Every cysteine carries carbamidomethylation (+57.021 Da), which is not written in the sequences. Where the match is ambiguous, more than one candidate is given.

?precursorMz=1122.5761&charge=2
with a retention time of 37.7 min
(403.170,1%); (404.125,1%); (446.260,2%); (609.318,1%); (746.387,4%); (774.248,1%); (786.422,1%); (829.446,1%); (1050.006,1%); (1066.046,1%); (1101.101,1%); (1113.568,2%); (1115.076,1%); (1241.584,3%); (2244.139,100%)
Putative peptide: KIDLVESEGILDADHYGLEK (confidence 0.60) / something else (confidence 0.40)
Labelled peaks: 446.260 = y4+; 609.318 = y5+; 746.387 = y6+; 1050.006 = y19-NH3++; 1113.568 = parent-H2O++; 2244.139 = parent+

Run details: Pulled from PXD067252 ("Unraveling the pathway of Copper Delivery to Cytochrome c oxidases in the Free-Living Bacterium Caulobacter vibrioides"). Sampled organism(s): Caulobacter vibrioides NA1000. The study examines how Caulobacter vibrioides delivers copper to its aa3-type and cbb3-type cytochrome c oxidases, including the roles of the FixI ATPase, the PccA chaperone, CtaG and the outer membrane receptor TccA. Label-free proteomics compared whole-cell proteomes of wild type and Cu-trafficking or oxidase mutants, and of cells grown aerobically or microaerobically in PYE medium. Sample details: strain: NA1000; material: whole cells. The digesting enzyme was trypsin. Measurements were performed with timsTOF Pro as the instrument.